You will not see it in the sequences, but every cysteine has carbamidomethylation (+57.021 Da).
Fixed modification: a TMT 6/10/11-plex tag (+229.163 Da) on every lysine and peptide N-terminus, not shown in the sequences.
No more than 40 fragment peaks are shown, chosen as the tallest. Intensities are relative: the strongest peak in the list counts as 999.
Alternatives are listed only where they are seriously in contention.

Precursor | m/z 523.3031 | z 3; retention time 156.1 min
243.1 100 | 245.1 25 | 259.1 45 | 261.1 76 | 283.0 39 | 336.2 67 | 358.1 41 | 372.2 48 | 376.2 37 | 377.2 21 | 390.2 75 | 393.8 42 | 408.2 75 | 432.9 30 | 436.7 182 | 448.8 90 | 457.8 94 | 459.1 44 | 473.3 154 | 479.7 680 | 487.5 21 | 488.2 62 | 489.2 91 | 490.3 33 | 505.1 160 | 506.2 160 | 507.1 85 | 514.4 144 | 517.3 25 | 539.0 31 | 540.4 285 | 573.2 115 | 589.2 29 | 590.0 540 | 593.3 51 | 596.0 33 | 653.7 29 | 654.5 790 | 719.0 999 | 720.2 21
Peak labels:
261.1 y2 +EL
390.2 y3 +E
489.2 y4 +V
488.2 y6(2+) +EK
593.3 b3 +TYV
540.4 b5(2+) +EK
590.0 b6(2+) +V
654.5 b7(2+) +E
719.0 b8(2+) +E
243.1 y2-H2O
372.2 y3-H2O
490.3 y4 iso1
Interpretation: TYVEKVEEL
Estimated probability: 99%
Calculated monoisotopic mass: 1566.8911 Da
Bonds covered: 5 of 8
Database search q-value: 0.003
Neutral mass: 1566.887 Da
Cleavage: one end was not made by the enzyme
Residues the ladder does not order: T1-V3, E4-K5

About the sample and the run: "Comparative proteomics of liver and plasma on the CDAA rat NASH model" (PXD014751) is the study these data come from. Species sampled: Rattus norvegicus. Rats were fed a choline-deficient L-amino acid-defined (CDAA) diet with cholesterol to induce NASH or a choline-supplemented (CSAA) control diet, and liver and plasma were profiled by TMT proteomics at 12 weeks to find fibrosis-predictive plasma biomarkers. Healthy and diseased animals were distributed equally across TMT plexes, and the results were integrated with liver RNA-Seq and histology. Peptides were generated by digestion with trypsin. The fragmentation method was CID, and the measurements were made on Orbitrap Fusion Lumos. The fragment scans are low resolution (about ±0.5 m/z).